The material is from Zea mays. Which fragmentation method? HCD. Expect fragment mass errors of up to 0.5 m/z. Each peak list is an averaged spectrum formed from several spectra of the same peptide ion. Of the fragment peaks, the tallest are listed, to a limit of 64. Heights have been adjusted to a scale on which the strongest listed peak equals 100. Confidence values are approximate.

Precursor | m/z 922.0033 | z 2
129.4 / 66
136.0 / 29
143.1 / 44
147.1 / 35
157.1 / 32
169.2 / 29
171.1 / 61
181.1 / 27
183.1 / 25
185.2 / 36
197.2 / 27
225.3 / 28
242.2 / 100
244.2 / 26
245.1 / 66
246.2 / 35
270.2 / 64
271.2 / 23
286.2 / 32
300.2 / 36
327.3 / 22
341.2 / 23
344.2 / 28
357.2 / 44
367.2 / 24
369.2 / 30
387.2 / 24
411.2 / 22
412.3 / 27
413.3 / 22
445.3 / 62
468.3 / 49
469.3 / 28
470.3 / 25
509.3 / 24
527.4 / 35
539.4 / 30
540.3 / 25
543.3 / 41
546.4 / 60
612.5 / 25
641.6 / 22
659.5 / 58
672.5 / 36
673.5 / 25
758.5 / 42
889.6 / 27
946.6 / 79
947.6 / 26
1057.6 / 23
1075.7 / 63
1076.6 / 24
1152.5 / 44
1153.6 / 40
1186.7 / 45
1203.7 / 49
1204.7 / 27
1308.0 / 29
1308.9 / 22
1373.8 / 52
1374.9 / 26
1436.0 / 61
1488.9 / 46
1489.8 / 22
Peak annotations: 147.1 y1, 445.3 y4, 546.4 y5, 659.5 y6, 758.5 y7, 889.6 y8, 946.6 y9, 1075.7 y10, 1203.7 y11, 1373.8 y13, 1488.9 y14, 171.1 b2, 242.2 b3, 470.3 b5, 527.4 b6, 641.6 y6-H2O, 509.3 b6-H2O, 143.1 a2, 327.3 a4, 612.5 a7, 1057.6 a11 or y10-H2O, 947.6 y9 M+1, 1076.6 y10 M+1, 1204.7 y11 M+1, 1374.9 y13 M+1, 1489.8 y14 M+1
Peptide call: GLALDGLQEGMVLTAQVK - 0.99
PTMs: none
Bond coverage: 14 of 17
Residues the ladder does not order: G1-L2, A15-V17